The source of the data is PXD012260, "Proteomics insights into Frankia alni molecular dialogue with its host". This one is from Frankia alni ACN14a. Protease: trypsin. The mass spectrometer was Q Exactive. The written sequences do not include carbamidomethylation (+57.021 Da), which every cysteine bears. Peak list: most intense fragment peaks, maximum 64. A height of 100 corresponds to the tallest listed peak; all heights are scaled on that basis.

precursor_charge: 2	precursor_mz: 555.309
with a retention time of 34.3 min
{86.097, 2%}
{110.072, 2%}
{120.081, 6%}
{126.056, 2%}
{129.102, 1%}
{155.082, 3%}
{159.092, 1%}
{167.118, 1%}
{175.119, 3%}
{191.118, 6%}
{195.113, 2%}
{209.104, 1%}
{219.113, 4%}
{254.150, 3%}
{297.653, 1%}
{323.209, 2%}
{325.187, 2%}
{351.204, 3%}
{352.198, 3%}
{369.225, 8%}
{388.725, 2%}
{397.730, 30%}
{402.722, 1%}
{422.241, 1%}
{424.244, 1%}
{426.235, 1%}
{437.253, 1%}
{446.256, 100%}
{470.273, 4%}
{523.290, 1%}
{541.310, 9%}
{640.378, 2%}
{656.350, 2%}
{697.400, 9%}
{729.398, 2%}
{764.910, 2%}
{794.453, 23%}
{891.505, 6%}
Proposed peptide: FAPPGVATPPR (confidence 99%)
Monoisotopic mass: 1108.6029 Da; Explained intensity: 92%; Taxon: Frankia alni; Precursor neutral mass: 1108.603 Da; Order not shown by the fragments: F1-A2
Ion assignments: 120.081 is F immonium, 155.082 is PG internal, 167.118 is PP-CO internal, 175.119 is y1+, 191.118 is a2+, 195.113 is PP internal, 219.113 is b2+, 254.150 is PGV internal, 325.187 is PGVA internal, 351.204 is PPGV internal, 352.198 is y3-NH3+, 369.225 is y3+, 388.725 is y8-H2O++, 397.730 is y8++, 422.241 is PPGVA internal, 426.235 is PGVAT internal, 437.253 is y9-H2O++, 446.256 is y9++, 470.273 is y4+, 523.290 is PPGVAT internal, 541.310 is y5+, 640.378 is y6+, 697.400 is y7+, 794.453 is y8+, 891.505 is y9+